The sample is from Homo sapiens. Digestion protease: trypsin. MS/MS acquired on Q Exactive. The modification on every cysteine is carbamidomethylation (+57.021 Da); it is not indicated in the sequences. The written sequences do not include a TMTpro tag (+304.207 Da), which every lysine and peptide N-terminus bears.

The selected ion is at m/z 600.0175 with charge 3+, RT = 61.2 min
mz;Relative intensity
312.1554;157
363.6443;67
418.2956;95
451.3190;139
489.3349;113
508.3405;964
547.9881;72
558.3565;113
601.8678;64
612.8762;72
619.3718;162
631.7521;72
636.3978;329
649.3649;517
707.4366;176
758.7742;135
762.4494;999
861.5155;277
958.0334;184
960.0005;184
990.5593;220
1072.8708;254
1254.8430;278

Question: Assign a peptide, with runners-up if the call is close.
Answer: LACIVETAQGK, probability 99%

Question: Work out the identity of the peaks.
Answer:
y1	451.3190
y2	508.3405
y3	636.3978
y4	707.4366
b1	418.2956
b2	489.3349
b3	649.3649
b4	762.4494
b5	861.5155
b6	990.5593
y3-NH3	619.3718

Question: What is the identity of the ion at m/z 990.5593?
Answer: m/z 990.5593 is b6: the first 6 residues (LACIVE), charge 1+.

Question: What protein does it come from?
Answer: ATP-dependent RNA helicase DHX29 (DHX29, Q7Z478), residues 1243 to 1253.

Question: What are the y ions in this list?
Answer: y1, y2, y3 and y4.